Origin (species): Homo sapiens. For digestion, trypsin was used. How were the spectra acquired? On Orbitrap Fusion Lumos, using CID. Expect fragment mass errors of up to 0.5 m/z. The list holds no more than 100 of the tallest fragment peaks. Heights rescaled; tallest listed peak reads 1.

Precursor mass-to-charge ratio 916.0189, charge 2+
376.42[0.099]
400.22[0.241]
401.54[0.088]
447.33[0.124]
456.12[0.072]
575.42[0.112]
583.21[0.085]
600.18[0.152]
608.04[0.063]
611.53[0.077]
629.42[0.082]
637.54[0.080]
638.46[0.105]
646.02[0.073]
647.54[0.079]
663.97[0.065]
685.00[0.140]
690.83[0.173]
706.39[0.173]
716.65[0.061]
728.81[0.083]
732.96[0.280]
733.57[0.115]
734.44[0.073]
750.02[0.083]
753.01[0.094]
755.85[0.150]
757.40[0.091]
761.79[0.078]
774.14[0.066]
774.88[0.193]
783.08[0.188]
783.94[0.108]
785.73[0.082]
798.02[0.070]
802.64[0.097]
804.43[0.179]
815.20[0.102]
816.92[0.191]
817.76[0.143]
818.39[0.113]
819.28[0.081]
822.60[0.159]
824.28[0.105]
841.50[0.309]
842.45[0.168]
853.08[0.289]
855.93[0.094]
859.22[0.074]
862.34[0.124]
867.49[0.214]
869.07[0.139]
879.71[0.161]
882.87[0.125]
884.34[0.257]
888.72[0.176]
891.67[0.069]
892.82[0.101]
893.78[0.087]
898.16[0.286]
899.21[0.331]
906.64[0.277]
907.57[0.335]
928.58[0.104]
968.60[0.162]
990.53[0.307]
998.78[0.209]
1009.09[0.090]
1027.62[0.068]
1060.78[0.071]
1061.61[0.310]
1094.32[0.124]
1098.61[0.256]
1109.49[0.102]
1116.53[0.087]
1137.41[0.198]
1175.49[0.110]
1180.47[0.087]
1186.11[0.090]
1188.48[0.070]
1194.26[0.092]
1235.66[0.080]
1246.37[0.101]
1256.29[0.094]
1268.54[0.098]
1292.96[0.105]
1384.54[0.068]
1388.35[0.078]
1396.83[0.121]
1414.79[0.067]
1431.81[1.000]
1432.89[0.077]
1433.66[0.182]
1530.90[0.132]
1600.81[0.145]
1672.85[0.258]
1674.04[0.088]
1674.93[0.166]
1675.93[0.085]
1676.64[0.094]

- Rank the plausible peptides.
  - [TMT6plex]-GLPC[Carbamidomethyl]LAWASAQAK[TMT6plex] (prob. 99%)

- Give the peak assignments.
    400.22 b2
  447.33 y2
  575.42 y3
  629.42 y4-NH3 or a4
  716.65 y11^2
  733.57 y5
  804.43 y6
  841.50 b6
  842.45 b6 M+1
  990.53 y7
  1027.62 b7
  1061.61 y8
  1098.61 b8
  1414.79 y11-NH3
  1431.81 y11
  1432.89 y11 M+1

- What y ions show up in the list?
  y2, y3, y5, y6, y7, y8 and y11.

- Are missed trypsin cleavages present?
  Count: 0.